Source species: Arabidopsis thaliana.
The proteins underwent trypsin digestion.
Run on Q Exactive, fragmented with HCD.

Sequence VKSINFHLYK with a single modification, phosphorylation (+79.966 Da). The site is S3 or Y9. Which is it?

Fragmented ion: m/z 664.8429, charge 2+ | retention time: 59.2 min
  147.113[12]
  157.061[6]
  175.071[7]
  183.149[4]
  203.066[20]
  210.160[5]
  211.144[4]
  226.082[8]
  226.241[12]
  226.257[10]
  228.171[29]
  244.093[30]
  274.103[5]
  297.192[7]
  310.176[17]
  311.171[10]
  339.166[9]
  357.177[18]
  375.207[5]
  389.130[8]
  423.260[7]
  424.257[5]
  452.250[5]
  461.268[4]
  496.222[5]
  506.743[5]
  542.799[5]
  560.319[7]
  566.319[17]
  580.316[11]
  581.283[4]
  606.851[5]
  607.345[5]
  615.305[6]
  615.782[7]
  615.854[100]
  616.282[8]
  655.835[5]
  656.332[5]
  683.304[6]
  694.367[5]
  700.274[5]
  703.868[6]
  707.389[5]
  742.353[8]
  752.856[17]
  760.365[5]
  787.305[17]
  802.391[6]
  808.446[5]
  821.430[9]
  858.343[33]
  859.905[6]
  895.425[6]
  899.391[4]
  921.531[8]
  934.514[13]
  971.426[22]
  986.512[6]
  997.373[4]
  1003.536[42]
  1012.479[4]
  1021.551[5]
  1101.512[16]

Agreement with y2 at 310.176, y6 at 821.430 and y7 at 934.514 is found for S3 but not for Y9. The modification resides on S3; written in full, VKS[+79.9663]INFHLYK.

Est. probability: 0.99
Peaks accounted for:
615.854 → precursor-H3PO4^2
1003.536 → y8-H3PO4
228.171 → b2
566.319 → y9-H3PO4^2
310.176 → y2
1101.512 → y8
934.514 → y7
147.113 → y1
821.430 → y6
921.531 → b8-H3PO4
560.319 → y4
297.192 → b3-H3PO4
423.260 → y3
615.305 → y9^2
656.332 → precursor-NH3^2
707.389 → y5
210.160 → b2-H2O
808.446 → b7-H3PO4
542.799 → b9-H3PO4^2
655.835 → precursor-H2O^2
461.268 → b8-H3PO4^2
211.144 → b2-NH3